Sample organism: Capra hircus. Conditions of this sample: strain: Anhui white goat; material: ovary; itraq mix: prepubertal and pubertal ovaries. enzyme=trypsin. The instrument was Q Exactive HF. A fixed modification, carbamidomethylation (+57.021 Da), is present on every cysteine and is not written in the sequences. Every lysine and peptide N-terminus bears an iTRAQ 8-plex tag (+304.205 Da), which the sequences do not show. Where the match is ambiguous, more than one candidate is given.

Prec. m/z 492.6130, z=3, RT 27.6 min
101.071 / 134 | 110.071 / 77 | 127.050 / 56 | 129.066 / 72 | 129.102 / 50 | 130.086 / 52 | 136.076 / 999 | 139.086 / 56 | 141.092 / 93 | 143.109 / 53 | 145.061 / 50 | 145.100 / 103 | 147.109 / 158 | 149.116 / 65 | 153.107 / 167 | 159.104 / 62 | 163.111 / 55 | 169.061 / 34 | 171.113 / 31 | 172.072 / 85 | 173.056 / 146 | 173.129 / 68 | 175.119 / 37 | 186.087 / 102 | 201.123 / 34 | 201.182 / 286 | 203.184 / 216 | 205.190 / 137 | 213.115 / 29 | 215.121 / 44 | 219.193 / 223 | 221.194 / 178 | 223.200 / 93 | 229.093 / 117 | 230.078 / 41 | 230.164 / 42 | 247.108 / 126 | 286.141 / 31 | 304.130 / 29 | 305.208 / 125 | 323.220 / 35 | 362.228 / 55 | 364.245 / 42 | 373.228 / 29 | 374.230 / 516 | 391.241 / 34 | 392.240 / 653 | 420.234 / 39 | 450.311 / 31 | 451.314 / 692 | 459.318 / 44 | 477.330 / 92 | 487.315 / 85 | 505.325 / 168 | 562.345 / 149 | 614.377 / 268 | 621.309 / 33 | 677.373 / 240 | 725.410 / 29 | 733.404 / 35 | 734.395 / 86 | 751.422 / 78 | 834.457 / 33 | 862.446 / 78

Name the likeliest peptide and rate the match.
SIGDGQYK - 99%

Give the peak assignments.
Imm-Q 101.071
Imm-Y 136.076
int GD-28 145.061
int IG 171.113
int GD 173.056
int GQ 186.087
whole tag 305.208
a_1 364.245
b_1 392.240
y_1 451.314
a_2 477.330
b_2-18 487.315
b_2 505.325
b_3 562.345
y_2 614.377
b_4 677.373
y_3-17 725.410
b_5 734.395
a_6 834.457
b_6 862.446

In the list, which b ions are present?
b1, b2, b3, b4, b5 and b6.

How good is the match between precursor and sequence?
Calculated m/z: 492.6153; error: -4.7 ppm.

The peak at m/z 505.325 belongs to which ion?
m/z 505.325 is b_2: the first 2 residues (SI), charge 1+.

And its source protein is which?
PPM-type phosphatase domain-containing protein (A0A8C2XV42), residues 305 to 312; the same sequence is also encoded elsewhere (other genes: 3).